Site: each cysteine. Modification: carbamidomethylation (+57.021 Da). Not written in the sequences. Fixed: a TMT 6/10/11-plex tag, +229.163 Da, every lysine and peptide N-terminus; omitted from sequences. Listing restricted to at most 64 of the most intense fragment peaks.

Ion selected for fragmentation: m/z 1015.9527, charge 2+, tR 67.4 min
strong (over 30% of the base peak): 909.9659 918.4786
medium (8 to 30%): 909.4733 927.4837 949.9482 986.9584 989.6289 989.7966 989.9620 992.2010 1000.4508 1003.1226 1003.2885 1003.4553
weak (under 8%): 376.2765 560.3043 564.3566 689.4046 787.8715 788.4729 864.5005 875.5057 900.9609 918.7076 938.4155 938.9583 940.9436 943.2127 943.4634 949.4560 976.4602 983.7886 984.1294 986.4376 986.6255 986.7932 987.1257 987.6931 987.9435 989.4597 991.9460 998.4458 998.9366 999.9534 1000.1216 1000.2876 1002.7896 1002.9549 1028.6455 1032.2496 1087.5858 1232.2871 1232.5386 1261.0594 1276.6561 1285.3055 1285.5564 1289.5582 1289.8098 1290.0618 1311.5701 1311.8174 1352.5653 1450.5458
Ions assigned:
376.2765: y1+
560.3043: b3-H3PO4+
564.3566: y3+
989.4597: b7-H3PO4+
1450.5458: b10-NH3+
What it could be:
#1 NFS(+79.97)NNNSNS(+79.97)VTSK (prob. 0.35)
#2 NFS(+79.97)NNNS(+79.97)NSVTSK (prob. 0.30)
#3 NFSNNNS(+79.97)NS(+79.97)VTSK (prob. 0.20)
Localization is not certain.
Protein's organism: Plasmodium falciparum
Observed mass: 2029.891 Da

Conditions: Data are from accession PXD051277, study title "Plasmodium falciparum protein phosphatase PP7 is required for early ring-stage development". The origin of the sample is Plasmodium falciparum 3D7. Conditions of this sample: strain: 3D7 DiCre PP7-HA:loxP; material: schizonts (saponin-lysed parasite pellet); medium: RPMI 1640 with Albumax II in human erythrocytes; extract: SMOAC phosphopeptide enrichment, basic reversed-phase fractionation; tmt channels: vehicle (DMSO) vs rapamycin-induced PP7 disruption, 5 each; fraction: fraction 4. The digest was prepared with trypsin. The measurements used Orbitrap Eclipse as the mass spectrometer and CID for fragmentation.